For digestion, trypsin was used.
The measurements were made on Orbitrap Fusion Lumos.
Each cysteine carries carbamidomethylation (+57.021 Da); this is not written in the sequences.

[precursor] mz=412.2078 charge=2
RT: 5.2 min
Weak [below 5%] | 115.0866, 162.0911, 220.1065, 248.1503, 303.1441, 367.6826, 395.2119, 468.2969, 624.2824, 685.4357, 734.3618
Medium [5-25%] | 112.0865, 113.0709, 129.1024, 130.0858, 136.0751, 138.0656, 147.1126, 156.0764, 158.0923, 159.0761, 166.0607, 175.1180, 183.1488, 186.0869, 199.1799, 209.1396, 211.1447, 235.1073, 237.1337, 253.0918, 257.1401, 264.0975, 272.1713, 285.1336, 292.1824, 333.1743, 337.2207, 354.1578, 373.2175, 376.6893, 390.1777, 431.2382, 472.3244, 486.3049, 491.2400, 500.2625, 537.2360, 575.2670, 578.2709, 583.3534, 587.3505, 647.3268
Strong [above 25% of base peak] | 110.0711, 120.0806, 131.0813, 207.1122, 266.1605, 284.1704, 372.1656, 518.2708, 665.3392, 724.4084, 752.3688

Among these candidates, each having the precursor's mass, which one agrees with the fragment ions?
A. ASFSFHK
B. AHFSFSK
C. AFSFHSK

A, sequence ASFSFHK. How many b and y ions match? 9 for A, 3 for B and 4 for C.

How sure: high, 99%
Explained peaks: 110.0711 -> imm H, 120.0806 -> imm F, 129.1024 -> y1-H2O, 130.0858 -> y1-NH3, 131.0813 -> a2, 147.1126 -> y1, 159.0761 -> b2, 207.1122 -> SF-CO internal, 235.1073 -> SF internal, 257.1401 -> FH-CO internal, 266.1605 -> y2-H2O, 284.1704 -> y2, 285.1336 -> FH internal, 333.1743 -> y5 2+, 354.1578 -> SFH-H2O internal, 367.6826 -> y6-H2O 2+, 372.1656 -> SFH internal, 376.6893 -> y6 2+, 431.2382 -> y3, 500.2625 -> y4-H2O, 518.2708 -> y4, 647.3268 -> y5-H2O, 665.3392 -> y5, 734.3618 -> y6-H2O, 752.3688 -> y6